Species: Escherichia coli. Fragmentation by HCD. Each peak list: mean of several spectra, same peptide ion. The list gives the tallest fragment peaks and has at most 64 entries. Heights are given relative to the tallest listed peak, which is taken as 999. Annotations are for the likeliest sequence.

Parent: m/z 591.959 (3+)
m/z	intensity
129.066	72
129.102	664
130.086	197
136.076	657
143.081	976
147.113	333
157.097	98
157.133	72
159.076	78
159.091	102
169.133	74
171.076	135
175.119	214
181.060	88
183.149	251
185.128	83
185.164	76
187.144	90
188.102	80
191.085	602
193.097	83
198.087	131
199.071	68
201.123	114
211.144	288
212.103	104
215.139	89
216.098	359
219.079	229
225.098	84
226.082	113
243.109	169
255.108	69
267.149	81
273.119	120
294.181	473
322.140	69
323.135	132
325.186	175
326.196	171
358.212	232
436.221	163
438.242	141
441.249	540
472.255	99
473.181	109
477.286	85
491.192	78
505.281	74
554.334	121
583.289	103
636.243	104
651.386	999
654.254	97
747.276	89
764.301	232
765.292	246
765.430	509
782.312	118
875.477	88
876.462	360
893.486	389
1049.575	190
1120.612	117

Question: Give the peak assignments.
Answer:
y1 +K 147.113
y2 +F 294.181
y3 +F 441.249
y4 +L 554.334
y5 +P 651.386
y5++ 326.196
y6 +N 765.430
y7 +Q 893.486
y9 +GV 1049.575
y10 +A 1120.612
b2 +SM 219.079
b5 +NTG 491.192
b6 +Y 654.254
b8 +AG 782.312
y1-H2O 129.102
y1-NH3 130.086
y7-NH3 876.462
b5-H2O 473.181
b6-H2O 636.243
b8-H2O 764.301
b8-NH3 765.292
a2 191.085
int(AG) 129.066
int(GV) 157.097
int(TG) 159.076
int(PL-CO) 183.149
int(NT-CO) 188.102
int(NT-H2O) 198.087
int(PL) 211.144
int(NP) 212.103
int(NT) 216.098
int(QN) 243.109
int(NTG-H2O) 255.108
int(NTG) 273.119
int(TGY) 322.140
int(NPL) 325.186
int(PLF) 358.212
int(NPLF) 472.255
int(PLFF) 505.281
Imm-Y 136.076

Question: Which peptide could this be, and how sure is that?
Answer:
1. SMNTGYAGVQNPLFFK [high, 99%]

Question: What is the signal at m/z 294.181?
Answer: Peak at m/z 294.181, assigned y2: the last 2 residues (FK), charge 1+.